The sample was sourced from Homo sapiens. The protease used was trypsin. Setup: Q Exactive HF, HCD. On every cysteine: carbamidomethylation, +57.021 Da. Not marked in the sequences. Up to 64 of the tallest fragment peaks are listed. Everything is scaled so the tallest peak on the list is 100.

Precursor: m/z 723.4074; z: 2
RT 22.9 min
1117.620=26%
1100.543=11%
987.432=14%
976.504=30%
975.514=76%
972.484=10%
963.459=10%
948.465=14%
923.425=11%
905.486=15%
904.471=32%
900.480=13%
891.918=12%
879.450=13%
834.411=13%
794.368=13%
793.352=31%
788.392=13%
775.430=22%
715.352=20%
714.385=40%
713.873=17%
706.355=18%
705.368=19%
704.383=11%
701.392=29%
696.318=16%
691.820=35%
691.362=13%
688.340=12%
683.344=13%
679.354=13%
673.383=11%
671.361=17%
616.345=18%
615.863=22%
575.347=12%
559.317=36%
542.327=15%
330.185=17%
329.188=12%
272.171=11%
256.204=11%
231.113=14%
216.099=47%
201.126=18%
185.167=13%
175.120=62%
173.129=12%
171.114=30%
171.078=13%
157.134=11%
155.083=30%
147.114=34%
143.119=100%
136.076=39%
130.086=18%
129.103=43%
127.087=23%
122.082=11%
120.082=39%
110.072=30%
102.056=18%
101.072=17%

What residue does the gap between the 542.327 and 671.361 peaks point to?
Between the peaks lies a gap of 129.034, matching glutamate (E), for which the residue mass is 129.043.

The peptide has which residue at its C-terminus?
R, arginine.

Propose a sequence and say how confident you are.
- TNLK(+14.02)AEAETLVSR | 90%

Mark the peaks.
975.514: y9; 175.120: y1; 216.099: b2; 714.385: parent-18(2+); 559.317: y10(2+); 904.471: y8; 1117.620: y10; 615.863: y11(2+); 775.430: y7; 102.056: Imm-E; 671.361: b6; 542.327: b5; 575.347: y5; 329.188: b3; 704.383: y6; 972.484: b9

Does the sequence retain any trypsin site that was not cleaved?
There are none.

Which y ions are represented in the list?
y1, y5, y6, y7, y8, y9, y10 and y11.